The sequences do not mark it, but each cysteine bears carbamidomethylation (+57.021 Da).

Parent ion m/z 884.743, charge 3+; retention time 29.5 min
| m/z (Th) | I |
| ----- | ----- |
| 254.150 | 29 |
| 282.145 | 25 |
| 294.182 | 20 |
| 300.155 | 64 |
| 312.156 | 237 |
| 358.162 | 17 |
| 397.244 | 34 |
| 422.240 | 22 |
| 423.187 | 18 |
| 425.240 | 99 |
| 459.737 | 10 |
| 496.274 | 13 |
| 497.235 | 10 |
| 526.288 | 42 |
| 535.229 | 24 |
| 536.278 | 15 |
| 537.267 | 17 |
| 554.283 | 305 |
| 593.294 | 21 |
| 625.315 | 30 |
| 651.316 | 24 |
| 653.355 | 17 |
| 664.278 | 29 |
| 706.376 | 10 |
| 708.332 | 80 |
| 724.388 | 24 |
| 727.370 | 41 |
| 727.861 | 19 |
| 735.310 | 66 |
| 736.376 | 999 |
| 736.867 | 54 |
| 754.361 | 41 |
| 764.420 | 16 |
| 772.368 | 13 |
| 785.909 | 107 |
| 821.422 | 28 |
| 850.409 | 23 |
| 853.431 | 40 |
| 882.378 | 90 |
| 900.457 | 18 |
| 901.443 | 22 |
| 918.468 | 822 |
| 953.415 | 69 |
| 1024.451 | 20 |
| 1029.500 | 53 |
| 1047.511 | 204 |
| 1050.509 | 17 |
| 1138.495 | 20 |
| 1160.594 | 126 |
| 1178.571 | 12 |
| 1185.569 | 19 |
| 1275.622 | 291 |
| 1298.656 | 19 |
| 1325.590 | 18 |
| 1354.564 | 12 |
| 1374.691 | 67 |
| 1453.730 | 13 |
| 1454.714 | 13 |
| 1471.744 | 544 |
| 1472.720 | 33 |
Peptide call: AGVDAIHPGYGFLSENAAFAEACER
Chance of being right: 0.90
PTMs: only the fixed ones | Molecular formula: C116H170N32O38S | Calculated mass: 2651.2075 Da | Bonds covered: 9 of 24 | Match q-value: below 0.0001 | Taxon: Myxococcus xanthus | Measured neutral mass: 2651.207 Da
Peak annotations:
- y(7), 882.378
- y(8), 953.415
- y(6), 735.310
- y(5), 664.278
- y(4), 535.229
- b(17)^2+, 850.409
- b(12)^2+, 593.294
- y(10), 1138.495
- y(9), 1024.451
- b(12), 1185.569
- b(13), 1298.656
- y(12), 1354.564

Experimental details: Sample: Myxococcus xanthus DK 1622. Conditions of this sample: strain: DK1622 background; material: cells. The proteins had been digested by trypsin. Tandem mass spectra were obtained on Orbitrap Exploris 480 by means of HCD fragmentation.